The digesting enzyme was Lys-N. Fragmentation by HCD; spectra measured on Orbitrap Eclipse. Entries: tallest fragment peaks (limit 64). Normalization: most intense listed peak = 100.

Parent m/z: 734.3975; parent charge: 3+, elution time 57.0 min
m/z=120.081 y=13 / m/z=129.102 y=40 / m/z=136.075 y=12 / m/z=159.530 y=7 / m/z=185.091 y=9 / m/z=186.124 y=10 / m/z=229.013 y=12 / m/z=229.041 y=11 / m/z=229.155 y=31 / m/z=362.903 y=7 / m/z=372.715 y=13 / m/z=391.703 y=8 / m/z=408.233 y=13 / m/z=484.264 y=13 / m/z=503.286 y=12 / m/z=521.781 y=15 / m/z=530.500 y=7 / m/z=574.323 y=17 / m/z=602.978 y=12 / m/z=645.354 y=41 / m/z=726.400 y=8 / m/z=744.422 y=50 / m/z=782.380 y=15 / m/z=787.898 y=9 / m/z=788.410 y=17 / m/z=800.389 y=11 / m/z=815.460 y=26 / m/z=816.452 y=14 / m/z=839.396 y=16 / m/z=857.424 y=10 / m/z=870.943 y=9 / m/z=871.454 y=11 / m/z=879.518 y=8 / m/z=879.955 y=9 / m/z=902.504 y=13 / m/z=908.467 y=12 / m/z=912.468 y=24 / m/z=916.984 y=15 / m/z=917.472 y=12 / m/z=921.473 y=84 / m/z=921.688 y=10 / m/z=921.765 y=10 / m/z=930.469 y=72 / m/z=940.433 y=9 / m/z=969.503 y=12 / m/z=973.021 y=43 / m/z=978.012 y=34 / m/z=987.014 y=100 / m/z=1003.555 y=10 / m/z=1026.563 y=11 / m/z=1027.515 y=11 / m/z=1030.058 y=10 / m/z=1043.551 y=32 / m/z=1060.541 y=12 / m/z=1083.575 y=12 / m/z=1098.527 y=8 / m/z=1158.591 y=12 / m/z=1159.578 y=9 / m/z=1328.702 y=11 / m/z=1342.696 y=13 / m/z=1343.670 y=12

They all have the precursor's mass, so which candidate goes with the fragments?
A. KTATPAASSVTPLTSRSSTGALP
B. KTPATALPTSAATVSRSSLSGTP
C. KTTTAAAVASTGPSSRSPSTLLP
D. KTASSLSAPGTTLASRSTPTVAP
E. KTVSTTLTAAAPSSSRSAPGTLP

Answer: C

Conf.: 99%
What each peak is:
y2: 229.155
b5: 503.286
b6: 574.323
b7: 645.354
b8: 744.422
b8++: 372.715
b9: 815.460
b9++: 408.233
b10: 902.504
b11: 1003.555
b17++: 787.898
b19++: 879.955
b20++: 930.469
b21++: 987.014
b22++: 1043.551
y10-H2O: 1026.563
b12-H2O++: 521.781
b19-H2O++: 870.943
b19-NH3++: 871.454
b20-H2O++: 921.473
b21-H2O++: 978.012
PS internal: 185.091